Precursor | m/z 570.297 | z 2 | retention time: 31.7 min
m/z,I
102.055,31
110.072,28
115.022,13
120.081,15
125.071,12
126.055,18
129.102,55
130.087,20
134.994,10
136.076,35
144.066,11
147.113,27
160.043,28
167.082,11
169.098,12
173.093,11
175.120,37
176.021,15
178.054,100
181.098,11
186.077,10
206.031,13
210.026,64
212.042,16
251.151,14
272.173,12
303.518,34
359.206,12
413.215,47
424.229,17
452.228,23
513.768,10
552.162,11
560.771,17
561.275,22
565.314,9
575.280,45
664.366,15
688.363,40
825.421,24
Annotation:
mz,ion
413.215,y7^2
575.280,y5
688.363,y6
175.120,y1
102.055,immonium E
110.072,immonium H
825.421,y7
452.228,b5
424.229,a5
272.173,y2
359.206,y3
565.314,b6
Potential peptides:
1. SGGLHLSESPR (very high, 99%)
Chemical formula: C47H78N16O17
Explained intensity: 34%
Cleavages seen: 6 of 10
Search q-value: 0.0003
Protein: Dihydrolipoamide acetyltransferase component of pyruvate dehydrogenase complex (KB449_10450, A0ABT6TGE0)
Stretches of unproven order: S1-L4, S7-E8

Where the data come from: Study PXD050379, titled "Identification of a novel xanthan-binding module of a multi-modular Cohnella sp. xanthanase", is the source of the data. This one is from Cohnella sp. Experimental condition: strain: 56 VKM B-36720; genome: JAZDQE000000000; material: culture supernatant (secretome); extract: in-gel tryptic digest. Digestion enzyme: trypsin. Instrument used: Q Exactive HF. Fragmentation used: HCD.